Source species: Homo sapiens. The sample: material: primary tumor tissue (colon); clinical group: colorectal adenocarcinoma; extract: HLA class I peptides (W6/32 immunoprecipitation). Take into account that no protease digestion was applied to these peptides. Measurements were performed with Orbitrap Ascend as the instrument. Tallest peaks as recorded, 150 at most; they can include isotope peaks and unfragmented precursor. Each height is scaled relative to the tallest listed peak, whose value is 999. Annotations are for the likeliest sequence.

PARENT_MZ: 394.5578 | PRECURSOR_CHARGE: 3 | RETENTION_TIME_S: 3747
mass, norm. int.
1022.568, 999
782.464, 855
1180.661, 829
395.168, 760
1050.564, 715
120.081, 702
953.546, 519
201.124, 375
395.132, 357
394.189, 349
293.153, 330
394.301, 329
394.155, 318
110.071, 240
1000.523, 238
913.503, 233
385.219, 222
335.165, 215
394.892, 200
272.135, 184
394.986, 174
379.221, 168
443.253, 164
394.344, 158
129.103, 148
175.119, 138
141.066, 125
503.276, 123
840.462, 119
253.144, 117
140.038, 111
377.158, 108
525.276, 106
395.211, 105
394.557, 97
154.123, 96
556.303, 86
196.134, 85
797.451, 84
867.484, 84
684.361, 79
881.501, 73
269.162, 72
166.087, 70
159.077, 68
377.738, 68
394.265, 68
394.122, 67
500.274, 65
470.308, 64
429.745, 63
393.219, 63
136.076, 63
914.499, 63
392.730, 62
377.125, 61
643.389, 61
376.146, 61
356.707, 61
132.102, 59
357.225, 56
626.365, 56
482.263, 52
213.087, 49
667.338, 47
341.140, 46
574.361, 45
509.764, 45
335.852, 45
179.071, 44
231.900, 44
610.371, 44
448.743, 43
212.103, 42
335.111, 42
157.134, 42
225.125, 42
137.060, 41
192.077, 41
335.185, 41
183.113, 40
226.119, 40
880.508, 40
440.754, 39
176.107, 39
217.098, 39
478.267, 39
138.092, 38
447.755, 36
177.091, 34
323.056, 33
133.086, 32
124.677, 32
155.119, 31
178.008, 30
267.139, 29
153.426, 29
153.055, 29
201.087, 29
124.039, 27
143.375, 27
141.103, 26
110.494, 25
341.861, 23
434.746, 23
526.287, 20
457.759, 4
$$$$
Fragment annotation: 132.102: y1 +L, 269.162: y2 +H, 556.303: y4 +RM, 684.361: y5 +Q, 797.451: y6 +I, 272.135: b2 +RD, 385.219: b3 +I, 626.365: b5 +IQ, 782.464: b6 +R, 913.503: b7 +M, 1050.564: b8 +H, 667.338: y5-17, 448.743: b7-17^2, 357.225: a3, 1022.568: a8, 394.557: prec^3, 110.071: H immonium, 914.499: b7 iso1
Interpretation: RDIIQRMHL
ID confidence: 0.99
Theoretical neutral mass: 1180.6499 Da
Matched intensity: 29%
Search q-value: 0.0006
Residues whose order the peaks leave open: R1-D2